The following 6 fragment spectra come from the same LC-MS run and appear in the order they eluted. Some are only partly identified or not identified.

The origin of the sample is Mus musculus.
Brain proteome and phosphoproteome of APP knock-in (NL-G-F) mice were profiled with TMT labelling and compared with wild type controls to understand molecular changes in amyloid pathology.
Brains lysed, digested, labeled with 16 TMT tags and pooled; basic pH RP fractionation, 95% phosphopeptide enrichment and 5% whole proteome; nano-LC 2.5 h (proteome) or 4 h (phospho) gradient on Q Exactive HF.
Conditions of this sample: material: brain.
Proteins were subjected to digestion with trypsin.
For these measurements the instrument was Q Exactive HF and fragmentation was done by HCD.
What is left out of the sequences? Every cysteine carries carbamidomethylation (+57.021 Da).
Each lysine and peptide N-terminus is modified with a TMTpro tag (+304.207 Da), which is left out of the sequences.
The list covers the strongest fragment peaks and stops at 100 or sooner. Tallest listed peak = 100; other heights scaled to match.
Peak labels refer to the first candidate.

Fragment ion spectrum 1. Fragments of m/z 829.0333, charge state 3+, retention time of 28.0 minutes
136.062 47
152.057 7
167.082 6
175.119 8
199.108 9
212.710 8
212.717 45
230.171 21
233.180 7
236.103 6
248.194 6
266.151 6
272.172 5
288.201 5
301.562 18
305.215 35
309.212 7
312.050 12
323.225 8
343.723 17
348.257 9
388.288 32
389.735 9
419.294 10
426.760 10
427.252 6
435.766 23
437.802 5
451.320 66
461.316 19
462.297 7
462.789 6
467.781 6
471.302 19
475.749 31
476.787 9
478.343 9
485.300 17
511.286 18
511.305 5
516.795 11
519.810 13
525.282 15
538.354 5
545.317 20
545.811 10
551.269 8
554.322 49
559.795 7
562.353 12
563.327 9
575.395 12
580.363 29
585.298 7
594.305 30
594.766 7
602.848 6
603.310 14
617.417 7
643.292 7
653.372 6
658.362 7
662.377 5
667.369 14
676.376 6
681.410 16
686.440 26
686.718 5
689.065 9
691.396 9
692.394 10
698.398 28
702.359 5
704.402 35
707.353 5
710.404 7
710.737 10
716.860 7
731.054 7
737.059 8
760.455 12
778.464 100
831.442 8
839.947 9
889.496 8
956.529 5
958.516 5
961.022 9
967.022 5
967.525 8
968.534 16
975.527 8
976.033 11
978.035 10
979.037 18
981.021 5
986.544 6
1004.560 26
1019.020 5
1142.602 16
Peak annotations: {"intact tag": 305.22, "b2(2+)": 309.21, "b3-98(2+)": 343.72, "y4(2+)": 389.74, "y1": 451.32, "b1": 461.32, "b5-98(2+)": 475.75, "b6-98(2+)": 525.28, "y2-18": 562.35, "y2": 580.36, "b2": 617.42, "y3": 681.41, "b3-98": 686.44, "y4-18": 760.46, "y4": 778.46, "y5-18": 889.50, "y6-18": 986.54, "y6": 1004.56}
Top candidate: RRS[+79.9663]PS[+79.9663]VS[+79.9663]S[+79.9663]PEPTEK (0.98)
Species: Mus musculus

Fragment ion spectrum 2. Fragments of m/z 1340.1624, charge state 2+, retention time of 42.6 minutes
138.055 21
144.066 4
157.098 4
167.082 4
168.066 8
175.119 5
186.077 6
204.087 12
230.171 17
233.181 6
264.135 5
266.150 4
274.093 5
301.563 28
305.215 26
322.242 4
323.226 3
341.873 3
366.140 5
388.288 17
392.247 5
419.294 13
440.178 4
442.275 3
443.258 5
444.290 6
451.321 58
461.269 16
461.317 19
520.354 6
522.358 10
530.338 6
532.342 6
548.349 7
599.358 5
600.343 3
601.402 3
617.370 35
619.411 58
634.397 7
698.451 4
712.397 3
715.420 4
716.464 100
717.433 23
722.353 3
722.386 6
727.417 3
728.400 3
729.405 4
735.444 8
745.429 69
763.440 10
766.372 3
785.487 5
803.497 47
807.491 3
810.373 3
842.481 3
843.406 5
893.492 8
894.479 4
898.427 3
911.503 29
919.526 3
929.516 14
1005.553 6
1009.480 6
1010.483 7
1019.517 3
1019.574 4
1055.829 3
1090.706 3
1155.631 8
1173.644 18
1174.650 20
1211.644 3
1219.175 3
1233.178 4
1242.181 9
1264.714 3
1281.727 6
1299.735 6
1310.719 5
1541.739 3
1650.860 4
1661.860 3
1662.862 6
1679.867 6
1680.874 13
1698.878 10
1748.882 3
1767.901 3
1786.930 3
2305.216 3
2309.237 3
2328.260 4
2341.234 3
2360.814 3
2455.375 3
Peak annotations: {"int. PPA": 266.15, "intact tag": 305.22, "y1": 451.32, "b1": 461.32, "a2": 520.35, "y2": 522.36, "b2-18": 530.34, "b2": 548.35, "y3-18": 601.40, "b3-98": 617.37, "y3": 619.41, "y4-18": 698.45, "y4": 716.46, "b4-98": 745.43, "y5-18": 785.49, "y5": 803.50, "b5-98": 842.48, "b4": 843.41, "b6-98": 929.52, "y7": 1005.55, "b6-18": 1009.48, "b6-18 isotope": 1010.48, "y9-18": 1155.63, "y9": 1173.64, "y9 isotope": 1174.65}
Top candidate: RSS[+79.9663]QPSPTT[+79.9663]VPASDSPPAK picked at isotope +1 (0.35); or RSSQPS[+79.9663]PTT[+79.9663]VPASDSPPAK picked at isotope +1 (0.30); or RSS[+79.9663]QPSPT[+79.9663]TVPASDSPPAK picked at isotope +1 (0.15); or RSSQPS[+79.9663]PT[+79.9663]TVPASDSPPAK picked at isotope +1 (0.10)
These differ only in where the modification sits.
Species: Mus musculus

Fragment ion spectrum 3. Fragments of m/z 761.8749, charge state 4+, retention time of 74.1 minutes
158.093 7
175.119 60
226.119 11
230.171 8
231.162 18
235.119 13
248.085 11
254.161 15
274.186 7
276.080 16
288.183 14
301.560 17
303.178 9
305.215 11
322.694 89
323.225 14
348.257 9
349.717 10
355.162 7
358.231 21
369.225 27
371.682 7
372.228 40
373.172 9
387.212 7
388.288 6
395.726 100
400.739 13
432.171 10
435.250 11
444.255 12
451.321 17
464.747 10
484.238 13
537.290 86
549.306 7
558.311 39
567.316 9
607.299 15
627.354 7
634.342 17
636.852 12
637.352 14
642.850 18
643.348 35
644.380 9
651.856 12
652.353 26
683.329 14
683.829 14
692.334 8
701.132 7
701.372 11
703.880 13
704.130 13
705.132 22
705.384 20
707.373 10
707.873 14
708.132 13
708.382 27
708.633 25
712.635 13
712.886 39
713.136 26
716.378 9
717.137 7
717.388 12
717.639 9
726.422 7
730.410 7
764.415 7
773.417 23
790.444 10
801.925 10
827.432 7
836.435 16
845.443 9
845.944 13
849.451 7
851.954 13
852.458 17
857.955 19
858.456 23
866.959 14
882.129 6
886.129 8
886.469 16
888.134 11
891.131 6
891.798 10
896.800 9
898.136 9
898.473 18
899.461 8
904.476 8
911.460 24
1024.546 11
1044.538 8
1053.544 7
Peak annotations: {"y1-17": 158.09, "y1": 175.12, "b1(2+)": 231.16, "int. PH": 235.12, "int. PR": 254.16, "b2(2+)": 288.18, "y2": 303.18, "intact tag": 305.22, "b3-98(2+)": 322.69, "b3(2+)": 371.68, "b4-98(2+)": 372.23, "int. GSLD": 373.17, "y6-17(2+)": 387.21, "y6(2+)": 395.73, "b5-98(2+)": 400.74, "b6-98(2+)": 444.26, "b6-18(2+)": 484.24, "y4": 537.29, "b8-98(2+)": 558.31, "b8(2+)": 607.30, "b3-98": 644.38, "y12-98(2+)": 651.86, "b10-98(2+)": 652.35, "b10-18(2+)": 692.33, "y13-98(2+)": 716.38, "y6-17": 773.42, "y6": 790.44, "b13-98(2+)": 801.93, "b14-98(2+)": 845.44, "b14-98(2+) isotope": 845.94, "y16-98(2+)": 866.96}
Top candidate: RNS[+79.9663]VGSLDSTIEGSVISS[+79.9663]PRPHQR picked at isotope +1 (0.90)
Species: Mus musculus

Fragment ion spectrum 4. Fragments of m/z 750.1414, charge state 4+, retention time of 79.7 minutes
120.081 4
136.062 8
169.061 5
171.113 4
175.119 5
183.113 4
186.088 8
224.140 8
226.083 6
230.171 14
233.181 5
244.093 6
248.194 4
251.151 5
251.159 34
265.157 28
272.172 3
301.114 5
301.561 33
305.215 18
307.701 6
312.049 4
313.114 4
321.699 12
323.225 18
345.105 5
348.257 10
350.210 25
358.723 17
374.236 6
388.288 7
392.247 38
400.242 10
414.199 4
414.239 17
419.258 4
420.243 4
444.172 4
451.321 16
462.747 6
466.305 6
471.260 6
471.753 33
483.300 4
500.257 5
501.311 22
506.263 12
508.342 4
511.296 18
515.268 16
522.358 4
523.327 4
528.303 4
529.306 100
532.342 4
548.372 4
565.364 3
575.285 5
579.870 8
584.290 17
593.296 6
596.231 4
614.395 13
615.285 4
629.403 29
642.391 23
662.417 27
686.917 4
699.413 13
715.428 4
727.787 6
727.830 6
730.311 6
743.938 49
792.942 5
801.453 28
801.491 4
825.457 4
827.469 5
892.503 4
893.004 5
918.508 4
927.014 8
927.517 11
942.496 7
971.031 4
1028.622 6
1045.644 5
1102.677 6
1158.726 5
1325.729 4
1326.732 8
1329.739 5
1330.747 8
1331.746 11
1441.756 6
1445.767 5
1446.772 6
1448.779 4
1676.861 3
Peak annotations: {"int. LG": 171.11, "int. GQ": 186.09, "int. QN[+0.9840]": 244.09, "int. HL": 251.15, "b2(2+)": 265.16, "int. GQN[+0.9840]": 301.11, "intact tag": 305.22, "b3(2+)": 321.70, "b4(2+)": 350.21, "b1": 392.25, "int. LGQN[+0.9840]": 414.20, "b5(2+)": 414.24, "y1": 451.32, "b6-18(2+)": 462.75, "y5(2+)": 466.31, "b6(2+)": 471.75, "a2": 501.31, "b7-98(2+)": 506.26, "b2-18": 511.30, "y6(2+)": 523.33, "b2": 529.31, "y2": 565.36, "y7(2+)": 579.87, "b9-98(2+)": 593.30, "a3": 614.40, "y8(2+)": 629.40, "b3": 642.39, "y3": 662.42, "y9(2+)": 686.92, "b4": 699.41, "y10(2+)": 715.43, "y11(2+)": 743.94, "y4-17": 801.49, "b5": 827.47, "y14-17(2+)": 892.50, "y14-17(2+) isotope": 893.00, "b6": 942.50, "y6-17": 1028.62, "y6": 1045.64, "y7": 1158.73}
Top candidate: SHLGQN[+0.9840]S[+79.9663]SSLNGGDVINLRPNK picked at isotope +1 (0.85); or SHLGQNS[+79.9663]SSLN[+0.9840]GGDVINLRPNK picked at isotope +1 (0.05)
Species: Mus musculus

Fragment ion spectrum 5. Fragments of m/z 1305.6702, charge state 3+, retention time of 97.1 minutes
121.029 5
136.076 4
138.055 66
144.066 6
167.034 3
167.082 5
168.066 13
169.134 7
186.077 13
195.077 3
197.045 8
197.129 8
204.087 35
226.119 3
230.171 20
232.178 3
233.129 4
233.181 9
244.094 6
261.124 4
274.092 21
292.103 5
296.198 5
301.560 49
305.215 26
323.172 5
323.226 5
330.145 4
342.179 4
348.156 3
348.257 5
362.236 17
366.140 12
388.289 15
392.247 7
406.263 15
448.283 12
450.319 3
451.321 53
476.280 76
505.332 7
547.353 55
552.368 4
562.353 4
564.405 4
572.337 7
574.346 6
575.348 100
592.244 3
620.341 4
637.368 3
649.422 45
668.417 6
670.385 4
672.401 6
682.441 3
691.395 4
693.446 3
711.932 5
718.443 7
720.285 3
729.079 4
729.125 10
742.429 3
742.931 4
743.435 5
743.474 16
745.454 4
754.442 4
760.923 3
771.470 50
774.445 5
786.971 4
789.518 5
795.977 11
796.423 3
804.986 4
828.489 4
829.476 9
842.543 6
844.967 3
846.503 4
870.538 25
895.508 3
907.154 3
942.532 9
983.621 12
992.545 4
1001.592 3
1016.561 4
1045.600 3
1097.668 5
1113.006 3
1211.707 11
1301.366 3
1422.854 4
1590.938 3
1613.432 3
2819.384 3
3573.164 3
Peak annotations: {"imm. Y": 136.08, "int. VP-28": 169.13, "int. VP": 197.13, "int. PY-28": 233.13, "int. EN": 244.09, "int. PY": 261.12, "int. VPV": 296.20, "intact tag": 305.22, "int. PYS-18": 330.15, "int. LNN": 342.18, "int. PYS": 348.16, "b1": 362.24, "a2": 448.28, "y1": 451.32, "b2": 476.28, "a3": 547.35, "y2": 552.37, "b3": 575.35, "int. PVVLNN": 637.37, "y3": 649.42, "y7-98(2+)": 668.42, "b4": 672.40, "y8-98(2+)": 711.93, "y4-98": 718.44, "int. PYSENE": 720.29, "a5": 743.47, "int. PASGK": 745.45, "b5-17": 754.44, "y8(2+)": 760.92, "b5": 771.47, "y10-98(2+)": 795.98, "a6": 842.54, "y10(2+)": 844.97, "y5-98": 846.50, "b6": 870.54, "b7": 983.62, "b8": 1097.67, "b9": 1211.71, "y8-98": 1422.85, "y10-98": 1590.94}
Top candidate: GNVPVVLNNPYSENEQS[+79.9663]PASGKQS[+79.9663]PTK picked at isotope +1 (0.60); or GNVPVVLNNPY[+79.9663]SENEQSPASGKQS[+79.9663]PTK picked at isotope +1 (0.15); or GNVPVVLNNPYS[+79.9663]ENEQSPASGKQS[+79.9663]PTK picked at isotope +1 (0.15)
These differ only in where the modification sits.
Species: Mus musculus

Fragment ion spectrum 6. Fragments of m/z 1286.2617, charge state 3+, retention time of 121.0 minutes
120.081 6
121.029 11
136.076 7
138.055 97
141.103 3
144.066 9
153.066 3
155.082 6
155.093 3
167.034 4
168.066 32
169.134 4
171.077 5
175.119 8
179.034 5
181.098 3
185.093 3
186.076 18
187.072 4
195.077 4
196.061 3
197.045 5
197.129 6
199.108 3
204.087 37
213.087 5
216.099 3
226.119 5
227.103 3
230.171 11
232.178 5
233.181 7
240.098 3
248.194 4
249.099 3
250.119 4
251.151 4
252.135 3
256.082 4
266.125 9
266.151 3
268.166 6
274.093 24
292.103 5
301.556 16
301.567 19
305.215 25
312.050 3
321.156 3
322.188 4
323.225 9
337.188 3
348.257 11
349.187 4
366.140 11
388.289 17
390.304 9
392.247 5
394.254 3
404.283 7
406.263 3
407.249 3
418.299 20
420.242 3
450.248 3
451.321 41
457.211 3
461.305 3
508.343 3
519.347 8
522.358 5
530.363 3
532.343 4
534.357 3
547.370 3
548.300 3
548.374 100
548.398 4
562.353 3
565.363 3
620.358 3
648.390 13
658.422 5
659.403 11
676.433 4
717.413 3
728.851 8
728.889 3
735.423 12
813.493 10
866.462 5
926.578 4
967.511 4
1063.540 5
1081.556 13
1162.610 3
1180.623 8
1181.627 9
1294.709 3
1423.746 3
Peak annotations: {"int. PVA": 268.17, "intact tag": 305.22, "int. AIH": 322.19, "a1": 390.30, "y4(2+)": 407.25, "b1": 418.30, "int. AIHQ": 450.25, "y1": 451.32, "b2": 519.35, "y2-18": 530.36, "y2": 548.37, "b3": 648.39, "y3-18": 658.42, "y3-17": 659.40, "y3": 676.43, "b4-18": 717.41, "b4": 735.42, "y4": 813.49, "b5": 866.46, "y5": 926.58, "b6": 967.51, "b7-18": 1063.54, "b7": 1081.56, "b8-18": 1162.61, "b8": 1180.62, "b8 isotope": 1181.63}
Top candidate: LTESMTNVLEGDS[+79.9663]M[+15.9949]DQDVES[+79.9663]PVAIHQPK picked at isotope +2 (0.45); or LTESMTNVLEGDS[+79.9663]M[+15.9949]DQ[+0.9840]DVES[+79.9663]PVAIHQPK picked at isotope +1 (0.45)
Deamidation and a 13C precursor both add about 1 Da.
Species: Mus musculus